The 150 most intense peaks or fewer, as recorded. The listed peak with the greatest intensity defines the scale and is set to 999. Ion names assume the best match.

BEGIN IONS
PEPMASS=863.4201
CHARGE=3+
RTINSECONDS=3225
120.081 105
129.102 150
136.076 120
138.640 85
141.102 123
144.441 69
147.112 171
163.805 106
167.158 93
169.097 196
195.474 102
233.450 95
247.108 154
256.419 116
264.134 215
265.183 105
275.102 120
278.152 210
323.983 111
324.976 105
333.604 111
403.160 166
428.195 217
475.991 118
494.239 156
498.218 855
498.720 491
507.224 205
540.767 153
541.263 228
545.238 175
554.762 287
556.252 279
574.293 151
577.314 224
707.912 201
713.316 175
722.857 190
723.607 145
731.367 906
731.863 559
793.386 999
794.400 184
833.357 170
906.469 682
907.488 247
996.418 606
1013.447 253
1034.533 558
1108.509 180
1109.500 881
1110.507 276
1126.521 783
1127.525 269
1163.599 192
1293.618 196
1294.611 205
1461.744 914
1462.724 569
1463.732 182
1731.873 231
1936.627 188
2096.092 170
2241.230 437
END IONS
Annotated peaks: 147.112: y1 | 278.152: y2 | 577.314: y4 | 793.386: y6 | 906.469: y7 | 1034.533: y8 | 1293.618: y10 | 731.367: y12(2+) | 1013.447: b9 | 507.224: b9(2+) | 1126.521: b10 | 1294.611: b12 | 129.102: y1-H2O | 722.857: y12-NH3(2+) | 275.102: b2-NH3 | 403.160: b3-NH3 | 545.238: b5-NH3 | 996.418: b9-NH3 | 498.218: b9-H2O(2+) | 1108.509: b10-H2O | 1109.500: b10-NH3 | 554.762: b10-H2O(2+) | 264.134: a2 | 141.102: PA-CO internal | 169.097: PA internal | 428.195: PAMQ internal | 556.252: PAMQQ internal | 136.076: immonium Y | 498.720: b9-H2O(2+) M+1 | 731.863: y12(2+) M+1 | 1110.507: b10-NH3 M+1 | 1127.525: b10 M+1
Call: QYQAAAHQDIPAMQQLSEWLMK via the M+1 peak
Match probability: 0.90
Modifications: none
Elemental formula: C114H175N31O34S2
Monoisotopic mass: 2586.2359 Da
Bond coverage: 9 of 21
Protein's organism: Homo sapiens
Precursor neutral mass: 2587.238 Da (M+1 peak)

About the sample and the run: Sample organism: Homo sapiens. Cleavage enzyme: trypsin. Fragmentation = HCD.